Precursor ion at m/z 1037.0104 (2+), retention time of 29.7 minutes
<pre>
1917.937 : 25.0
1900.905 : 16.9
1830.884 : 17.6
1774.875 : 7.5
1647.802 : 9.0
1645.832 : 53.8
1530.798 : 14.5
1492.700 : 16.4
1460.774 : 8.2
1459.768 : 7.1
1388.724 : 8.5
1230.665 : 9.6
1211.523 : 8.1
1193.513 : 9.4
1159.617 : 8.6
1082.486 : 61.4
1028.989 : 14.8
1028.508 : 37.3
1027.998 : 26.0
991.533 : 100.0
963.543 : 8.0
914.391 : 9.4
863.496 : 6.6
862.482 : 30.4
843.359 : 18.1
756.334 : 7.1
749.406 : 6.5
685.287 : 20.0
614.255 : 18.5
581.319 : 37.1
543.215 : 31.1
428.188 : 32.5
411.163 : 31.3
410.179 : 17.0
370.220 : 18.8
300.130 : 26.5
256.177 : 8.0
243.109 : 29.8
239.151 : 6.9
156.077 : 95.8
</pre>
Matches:
1. VRNPNPALEPAASAAAN[Deamidated]QGSH, 0.99
Modifications: deamidation on N17
Calculated monoisotopic mass: 2072.0035 Da
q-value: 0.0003
Taxon: Myxococcus xanthus
Ions assigned: {"b(9)": 991.533, "y(1)": 156.077, "y(12)": 1082.486, "b(17)": 1645.832, "p-NH3++": 1028.508, "b(5)": 581.319, "y(4)": 428.188, "y(4)-NH3": 411.163, "y(5)": 543.215, "b(8)": 862.482, "y(2)": 243.109, "y(3)": 300.130, "p-H2O++": 1027.998, "b(20)": 1917.937, "y(7)": 685.287, "b(3)": 370.220, "y(6)": 614.255, "y(9)": 843.359, "y(4)-H2O": 410.179, "b(20)-NH3": 1900.905, "y(16)": 1492.700, "b(16)": 1530.798, "b(12)": 1230.665, "y(10)": 914.391, "y(13)-H2O": 1193.513, "b(11)": 1159.617, "b(14)": 1388.724, "b(15) isotope": 1460.774, "y(13)": 1211.523, "a(9)": 963.543, "b(2)": 256.177, "y(8)": 756.334, "b(15)": 1459.768, "b(2)-NH3": 239.151, "b(7)": 749.406}

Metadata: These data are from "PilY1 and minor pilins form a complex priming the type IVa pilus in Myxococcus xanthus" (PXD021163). Organism(s): Myxococcus xanthus DK 1622. Conditions of this sample: strain: DK1622 derivative. Protease for the digest: trypsin. The mass spectrometer was Q Exactive.